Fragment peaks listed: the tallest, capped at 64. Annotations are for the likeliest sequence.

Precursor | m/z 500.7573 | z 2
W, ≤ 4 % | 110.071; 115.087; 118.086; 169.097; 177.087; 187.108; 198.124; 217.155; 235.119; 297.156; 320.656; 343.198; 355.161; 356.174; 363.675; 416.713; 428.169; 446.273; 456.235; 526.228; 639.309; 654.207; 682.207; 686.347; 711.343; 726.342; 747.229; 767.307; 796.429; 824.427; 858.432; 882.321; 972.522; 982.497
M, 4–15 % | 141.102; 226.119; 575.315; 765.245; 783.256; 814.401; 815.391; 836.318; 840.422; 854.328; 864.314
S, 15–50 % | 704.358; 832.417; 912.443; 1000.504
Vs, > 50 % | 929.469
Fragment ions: [(177.087, "y2"), (446.273, "y4"), (575.315, "y5"), (704.358, "y6"), (832.417, "y7"), (416.713, "y7++"), (929.469, "y8"), (169.097, "b2"), (297.156, "b3"), (711.343, "b6"), (356.174, "b6++"), (824.427, "b7"), (456.235, "b8++"), (686.347, "y6-H2O"), (814.401, "y7-H2O"), (815.391, "y7-NH3"), (912.443, "y8-NH3"), (141.102, "a2"), (796.429, "a7"), (1000.504, "prec"), (198.124, "internal PQ-CO"), (226.119, "internal PQ"), (355.161, "internal PQE")]
Putative peptide: APQEERISA [99%]
Molecular formula: C41H69N13O16 | Calculated monoisotopic mass: 999.4985 Da | Mass error: +1.5 ppm | Explained intensity: 80% | Bonds covered: 8 of 8 | Protein: Protein PRRC2C (PRRC2C, Q9Y520) | Location: 906-914 | Residues whose order the peaks leave open: none

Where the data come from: Sample species: Homo sapiens. Digestion: none; peptides measured without protease treatment. Instrument | Orbitrap Ascend.